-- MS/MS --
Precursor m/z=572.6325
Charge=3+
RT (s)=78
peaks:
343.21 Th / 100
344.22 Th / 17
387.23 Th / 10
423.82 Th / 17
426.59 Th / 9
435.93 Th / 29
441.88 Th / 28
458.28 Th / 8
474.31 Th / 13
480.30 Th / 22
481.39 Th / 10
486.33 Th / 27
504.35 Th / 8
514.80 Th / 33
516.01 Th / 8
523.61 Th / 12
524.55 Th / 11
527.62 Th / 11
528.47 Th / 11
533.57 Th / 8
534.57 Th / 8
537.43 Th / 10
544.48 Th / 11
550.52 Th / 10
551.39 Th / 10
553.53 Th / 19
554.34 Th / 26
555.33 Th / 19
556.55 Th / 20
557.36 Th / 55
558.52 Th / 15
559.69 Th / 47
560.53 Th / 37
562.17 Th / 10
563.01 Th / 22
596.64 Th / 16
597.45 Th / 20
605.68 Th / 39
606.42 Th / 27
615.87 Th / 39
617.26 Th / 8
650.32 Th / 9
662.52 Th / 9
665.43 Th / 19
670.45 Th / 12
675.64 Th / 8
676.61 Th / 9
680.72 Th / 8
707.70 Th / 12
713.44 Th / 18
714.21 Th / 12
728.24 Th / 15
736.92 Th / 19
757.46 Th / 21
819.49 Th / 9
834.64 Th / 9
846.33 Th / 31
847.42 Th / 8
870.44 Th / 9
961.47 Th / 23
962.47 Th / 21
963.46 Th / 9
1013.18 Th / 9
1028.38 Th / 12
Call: M(+15.99)EFPEPVISLAIEPK (very high, 99%)
Explained intensity: 30% | Backbone bonds with an ion: 7 of 14 | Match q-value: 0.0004 | Residues the ladder does not order: M1-E5, P6-V7, I12-E13, P14-K15
Peaks accounted for: 423.82: b7++; 435.93: y8++; 480.30: b8++; 486.33: y4; 504.35: b4-NH3; 514.80: b9-H2O++; 557.36: y5; 558.52: y5 13C; 615.87: b11++; 650.32: b5; 670.45: y6; 736.92: b13++; 757.46: y7; 846.33: b7; 847.42: b7 13C; 870.44: y8

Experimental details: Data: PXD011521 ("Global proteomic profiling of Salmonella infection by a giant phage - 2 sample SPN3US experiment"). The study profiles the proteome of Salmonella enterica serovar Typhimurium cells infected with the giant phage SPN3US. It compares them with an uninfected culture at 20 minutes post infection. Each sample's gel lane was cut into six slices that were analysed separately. Cleaved with trypsin. Recorded on LTQ Orbitrap Velos. MS2 resolution: low (0.5 m/z tolerance).